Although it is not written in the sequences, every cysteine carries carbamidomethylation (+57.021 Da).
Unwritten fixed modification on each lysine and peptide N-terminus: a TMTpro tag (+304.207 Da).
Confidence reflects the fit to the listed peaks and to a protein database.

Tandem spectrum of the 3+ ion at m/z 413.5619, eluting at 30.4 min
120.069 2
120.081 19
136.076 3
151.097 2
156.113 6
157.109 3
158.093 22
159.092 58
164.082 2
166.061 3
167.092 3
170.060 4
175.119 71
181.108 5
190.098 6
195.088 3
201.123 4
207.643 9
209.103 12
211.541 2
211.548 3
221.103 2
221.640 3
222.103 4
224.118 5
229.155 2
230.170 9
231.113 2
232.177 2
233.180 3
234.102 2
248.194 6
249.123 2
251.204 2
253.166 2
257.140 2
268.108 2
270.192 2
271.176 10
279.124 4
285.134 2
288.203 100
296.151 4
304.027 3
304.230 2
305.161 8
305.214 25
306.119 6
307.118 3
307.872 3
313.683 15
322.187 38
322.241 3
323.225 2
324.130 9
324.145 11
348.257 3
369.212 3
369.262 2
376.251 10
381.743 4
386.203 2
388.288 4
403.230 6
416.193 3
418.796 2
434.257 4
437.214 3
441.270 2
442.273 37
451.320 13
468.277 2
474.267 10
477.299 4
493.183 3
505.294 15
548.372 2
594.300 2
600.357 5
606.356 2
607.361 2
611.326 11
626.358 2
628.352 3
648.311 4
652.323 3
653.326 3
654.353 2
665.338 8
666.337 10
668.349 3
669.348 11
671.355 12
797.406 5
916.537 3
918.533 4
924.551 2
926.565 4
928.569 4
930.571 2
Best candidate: HWHADLR 0.99
Mods: only the fixed ones; Monoisotopic mass: 1237.6641 Da; Precursor mass error: -0.2 ppm; Intensity explained: 53%; Bond coverage: 6 of 6; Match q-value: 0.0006; Taxon: Rattus norvegicus; Measured neutral mass: 1237.664 Da; Residues whose order the peaks leave open: none
Ion assignments:
y2: 288.203
y1: 175.119
immonium W: 159.092
b1: 442.273
whole tag: 305.214
y1-NH3: 158.093
HA internal: 209.103
y5: 611.326
WH internal: 324.145
y2-NH3: 271.176
y4: 474.267
HAD internal: 324.130
y3: 403.230
a2: 600.357
HA-CO internal: 181.108
y6: 797.406
WH-CO internal: 296.151
b1++: 221.640
b2: 628.352
y1-H2O: 157.109
HADL internal: 437.214
y3-NH3: 386.203
y2-H2O: 270.192
y5-NH3: 594.300

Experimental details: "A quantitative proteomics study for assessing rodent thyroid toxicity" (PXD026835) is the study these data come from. Material from Rattus norvegicus was analysed. The sample: strain: Wistar (RjHan:WI), male; material: liver; fraction: 1. enzyme=trypsin. The measurements used Q Exactive HF as the mass spectrometer and HCD for fragmentation.